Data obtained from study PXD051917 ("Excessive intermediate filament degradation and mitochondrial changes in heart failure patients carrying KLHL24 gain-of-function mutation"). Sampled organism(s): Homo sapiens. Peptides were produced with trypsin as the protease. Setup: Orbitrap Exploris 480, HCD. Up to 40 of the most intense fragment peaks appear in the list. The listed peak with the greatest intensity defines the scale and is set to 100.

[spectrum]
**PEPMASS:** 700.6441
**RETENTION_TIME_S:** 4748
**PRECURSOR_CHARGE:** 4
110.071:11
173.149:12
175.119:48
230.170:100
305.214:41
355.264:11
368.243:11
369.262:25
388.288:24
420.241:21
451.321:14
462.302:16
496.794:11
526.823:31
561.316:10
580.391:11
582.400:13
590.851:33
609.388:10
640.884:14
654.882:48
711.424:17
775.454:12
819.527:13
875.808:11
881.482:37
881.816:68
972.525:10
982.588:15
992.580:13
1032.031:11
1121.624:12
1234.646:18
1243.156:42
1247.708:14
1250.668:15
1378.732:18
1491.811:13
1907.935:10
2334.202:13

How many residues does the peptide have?
14 amino acid residues.

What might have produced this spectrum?
(tmtpro)-K(tmtpro)WEQQLQEEQEQK(tmtpro)R
Assignment confidence: 0.99

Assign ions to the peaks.
175.12: y1, 368.24: y3(2+), 992.58: y5, 496.79: y5(2+), 1121.62: y6, 561.32: y6(2+), 1250.67: y7, 1378.73: y8, 1491.81: y9, 1032.03: y13(2+), 369.26: b1(2+), 462.30: b2(2+), 526.82: b3(2+), 590.85: b4(2+), 654.88: b5(2+), 711.42: b6(2+), 775.45: b7(2+), 305.21: tag ion

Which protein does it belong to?
LIM domain only protein 7 (LMO7, Q8WWI1), residues 1349 to 1362.

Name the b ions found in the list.
b1, b2, b3, b4, b5, b6 and b7.

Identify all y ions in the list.
y1, y3, y5, y6, y7, y8, y9 and y13.

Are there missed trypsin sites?
2 left uncut: after K1 and K13.